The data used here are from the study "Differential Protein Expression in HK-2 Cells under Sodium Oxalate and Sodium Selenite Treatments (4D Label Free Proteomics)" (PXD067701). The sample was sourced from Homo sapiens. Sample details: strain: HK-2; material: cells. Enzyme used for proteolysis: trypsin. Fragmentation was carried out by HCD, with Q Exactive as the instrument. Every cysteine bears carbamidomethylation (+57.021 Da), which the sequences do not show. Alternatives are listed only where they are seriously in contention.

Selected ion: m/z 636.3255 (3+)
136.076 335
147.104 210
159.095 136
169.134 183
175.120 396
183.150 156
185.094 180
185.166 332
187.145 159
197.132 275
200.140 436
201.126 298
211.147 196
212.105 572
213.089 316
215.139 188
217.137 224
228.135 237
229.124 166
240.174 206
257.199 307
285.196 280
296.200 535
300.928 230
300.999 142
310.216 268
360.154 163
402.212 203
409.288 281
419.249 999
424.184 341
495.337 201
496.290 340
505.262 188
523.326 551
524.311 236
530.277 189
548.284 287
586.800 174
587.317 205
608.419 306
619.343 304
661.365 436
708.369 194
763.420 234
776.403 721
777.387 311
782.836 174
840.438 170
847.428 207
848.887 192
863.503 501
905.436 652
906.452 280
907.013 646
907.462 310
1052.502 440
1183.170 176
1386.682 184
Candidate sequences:
1. K[+43.0058]IPNPDFFEDLEPFR - 75%
2. [+43.0058]-KIPNPDFFEDLEPFR - 15%
Protein: Calnexin (CANX, P27824)
Residues: 401-415
Taxon: Homo sapiens
Measured neutral mass: 1905.955 Da
Assigned peaks (best match):
mz,ion
175.120,y1
548.284,y4
661.365,y5
776.403,y6
905.436,y7
1052.502,y8
285.196,b2
496.290,b4
708.369,b6
402.212,y3-NH3
530.277,y4-H2O
257.199,a2
360.154,internal PDF
424.184,internal FFE